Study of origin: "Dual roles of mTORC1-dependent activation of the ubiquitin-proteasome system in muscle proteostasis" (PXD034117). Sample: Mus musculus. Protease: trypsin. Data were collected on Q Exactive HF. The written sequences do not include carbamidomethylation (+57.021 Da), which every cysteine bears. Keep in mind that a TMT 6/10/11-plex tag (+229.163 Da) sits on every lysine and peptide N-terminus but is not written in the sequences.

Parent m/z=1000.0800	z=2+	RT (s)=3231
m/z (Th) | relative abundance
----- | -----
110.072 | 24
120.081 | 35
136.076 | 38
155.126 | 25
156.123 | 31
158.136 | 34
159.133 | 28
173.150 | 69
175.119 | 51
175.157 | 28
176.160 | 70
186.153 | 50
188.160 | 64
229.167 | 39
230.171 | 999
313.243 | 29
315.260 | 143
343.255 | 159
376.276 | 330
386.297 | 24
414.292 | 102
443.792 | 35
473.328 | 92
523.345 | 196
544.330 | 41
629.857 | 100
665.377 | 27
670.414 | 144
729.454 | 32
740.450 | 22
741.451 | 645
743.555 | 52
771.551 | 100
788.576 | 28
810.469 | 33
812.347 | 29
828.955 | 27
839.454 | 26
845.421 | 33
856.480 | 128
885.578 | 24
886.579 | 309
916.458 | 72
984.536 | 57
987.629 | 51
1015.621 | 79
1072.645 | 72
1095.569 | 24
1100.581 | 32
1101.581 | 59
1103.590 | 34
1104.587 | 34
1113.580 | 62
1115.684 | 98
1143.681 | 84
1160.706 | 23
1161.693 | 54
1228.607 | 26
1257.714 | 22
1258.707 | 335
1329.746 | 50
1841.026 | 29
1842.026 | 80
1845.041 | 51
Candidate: IAKDEGAN(+0.98)AFFK [99%]
Calculated mass: 1998.1395 Da
Share of listed intensity explained: 76%
Bonds covered: 11 of 11
From protein: ADP/ATP translocase 1 (Slc25a4, P48962)
Observed mass: 1998.145 Da
Annotated peaks: 120.08 (immonium F), 230.17 (tag ion), 315.26 (a_1), 343.26 (b_1), 376.28 (y_1), 386.30 (a_2), 414.29 (b_2), 523.35 (y_2), 544.33 (int. AKD), 629.86 (b_8²⁺), 665.38 (b_9²⁺), 670.41 (y_3), 741.45 (y_4), 743.56 (a_3), 771.55 (b_3), 828.96 (y_11²⁺), 839.45 (y_5-NH3), 856.48 (y_5), 886.58 (b_4), 984.54 (y_7), 987.63 (a_5), 1015.62 (b_5), 1072.65 (b_6), 1095.57 (y_8-H2O), 1113.58 (y_8), 1115.68 (a_7), 1143.68 (b_7), 1228.61 (y_9), 1258.71 (b_8), 1329.75 (b_9)